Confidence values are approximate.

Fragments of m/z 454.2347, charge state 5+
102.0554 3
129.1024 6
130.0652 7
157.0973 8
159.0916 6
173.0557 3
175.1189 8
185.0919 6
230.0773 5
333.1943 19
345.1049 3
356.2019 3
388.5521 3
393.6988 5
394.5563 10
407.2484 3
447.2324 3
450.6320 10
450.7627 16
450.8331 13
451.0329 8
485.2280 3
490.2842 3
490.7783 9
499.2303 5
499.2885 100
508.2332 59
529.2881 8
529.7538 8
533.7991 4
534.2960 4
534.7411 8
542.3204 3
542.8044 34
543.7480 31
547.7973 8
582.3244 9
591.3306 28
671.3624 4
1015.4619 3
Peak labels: 102.0554 -> imm E, 157.0973 -> int PS-CO, 159.0916 -> imm W, 173.0557 -> int DG, 175.1189 -> y1, 185.0919 -> int PS, 230.0773 -> int DGG, 333.1943 -> y8+++, 345.1049 -> int DGGD, 393.6988 -> b6++, 394.5563 -> y10+++, 407.2484 -> y6++, 450.6320 -> prec-H2O^5, 450.7627 -> y7++, 450.8331 -> prec-NH3^5, 451.0329 -> prec-NH3^5 isotope, 490.2842 -> y8-H2O++, 490.7783 -> y8-NH3++, 499.2303 -> b9-H2O++, 499.2885 -> y8++, 508.2332 -> b9++, 529.2881 -> y4, 533.7991 -> y9-H2O++, 534.2960 -> y9-NH3++, 534.7411 -> b10-H2O++, 542.3204 -> b4, 542.8044 -> y9++, 543.7480 -> b10++, 582.3244 -> y10-H2O++, 591.3306 -> y10++, 671.3624 -> b5, 1015.4619 -> b9
Interpretation: RKWAEDGGDAPSPSKRPWAR (confidence 99%)
PTMs: none; Formula: C99H151N33O29; Explained intensity: 91%; Bonds covered: 11 of 19; Organism: Homo sapiens; Measured neutral mass: 2266.137 Da

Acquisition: Sampled organism(s): Homo sapiens. Sample details: strain: HEK293T; medium: DMEM with 10% fetal calf serum and 2 mM glutamine; method: Q Exactive, HCD, label-free. Enzyme: trypsin. Peptides were fragmented with HCD.